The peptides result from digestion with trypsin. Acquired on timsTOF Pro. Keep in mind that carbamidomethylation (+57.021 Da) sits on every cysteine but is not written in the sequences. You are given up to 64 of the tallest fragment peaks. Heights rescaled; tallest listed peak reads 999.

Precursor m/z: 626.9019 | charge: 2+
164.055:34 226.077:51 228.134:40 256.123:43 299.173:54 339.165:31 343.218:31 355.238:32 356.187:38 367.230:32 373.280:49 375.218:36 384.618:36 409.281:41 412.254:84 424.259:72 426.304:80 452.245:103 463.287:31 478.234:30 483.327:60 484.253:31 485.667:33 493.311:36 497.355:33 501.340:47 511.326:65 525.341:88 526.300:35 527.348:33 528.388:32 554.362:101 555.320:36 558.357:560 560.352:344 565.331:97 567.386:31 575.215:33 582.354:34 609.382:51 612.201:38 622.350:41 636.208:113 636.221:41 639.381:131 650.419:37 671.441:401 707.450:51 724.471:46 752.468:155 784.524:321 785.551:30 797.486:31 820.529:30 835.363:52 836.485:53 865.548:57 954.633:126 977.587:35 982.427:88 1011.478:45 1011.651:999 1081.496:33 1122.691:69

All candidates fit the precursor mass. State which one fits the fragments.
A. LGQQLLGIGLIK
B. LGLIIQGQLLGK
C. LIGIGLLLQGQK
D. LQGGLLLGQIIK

Option: D; peptide: LQGGLLLGQIIK. How many b and y ions match? 3 for A, 1 for B, 1 for C and 11 for D.

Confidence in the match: firm
Fragment ions: y3 = 373.280, y4 = 501.340, y5 = 558.357, y6 = 671.441, y7 = 784.524, y9 = 954.633, y10 = 1011.651, b3 = 299.173, b4 = 356.187, b6 = 582.354, b8 = 752.468, y4-H2O = 483.327, y11-NH3 = 1122.691, b4-NH3 = 339.165, b5-NH3 = 452.245, b6-NH3 = 565.331, a6 = 554.362, a8 = 724.471, internal-GGL = 228.134, internal-LLGQ = 412.254